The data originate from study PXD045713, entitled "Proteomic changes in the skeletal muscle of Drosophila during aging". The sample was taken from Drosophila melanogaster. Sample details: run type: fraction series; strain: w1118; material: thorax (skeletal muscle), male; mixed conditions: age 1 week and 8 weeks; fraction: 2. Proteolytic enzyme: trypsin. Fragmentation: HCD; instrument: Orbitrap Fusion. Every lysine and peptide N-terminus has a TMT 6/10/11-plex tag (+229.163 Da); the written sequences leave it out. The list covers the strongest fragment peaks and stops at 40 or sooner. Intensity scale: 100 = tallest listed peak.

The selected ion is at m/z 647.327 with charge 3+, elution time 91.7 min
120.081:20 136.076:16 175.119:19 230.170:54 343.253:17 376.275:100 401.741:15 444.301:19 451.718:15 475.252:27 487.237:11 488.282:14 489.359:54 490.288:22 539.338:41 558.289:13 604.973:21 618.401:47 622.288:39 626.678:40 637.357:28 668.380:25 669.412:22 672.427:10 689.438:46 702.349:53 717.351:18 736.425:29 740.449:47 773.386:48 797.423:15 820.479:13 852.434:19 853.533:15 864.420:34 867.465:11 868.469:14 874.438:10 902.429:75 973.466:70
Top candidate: GMGM(+15.99)INNLFNDEAIR
Confidence: probable, 85%
Other candidates: none of these [outside chance, 15%]
Modifications: oxidation on M4
Formula: C79[13C]4H135N22[15N]O26S2
Calculated mass: 1938.9495 Da
Backbone bonds with an ion: 6 of 14
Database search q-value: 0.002
From protein: Amidophosphoribosyltransferase (Prat2, Q967S0)
Residues: 112-126
Measured neutral mass: 1938.959 Da
Fragment annotation: 230.170 cleaved tag | 622.288 b4 | 864.420 y7 | 475.252 b3 | 120.081 imm F | 175.119 y1 | 717.351 y6 | 488.282 y4 | 558.289 b4-CH4SO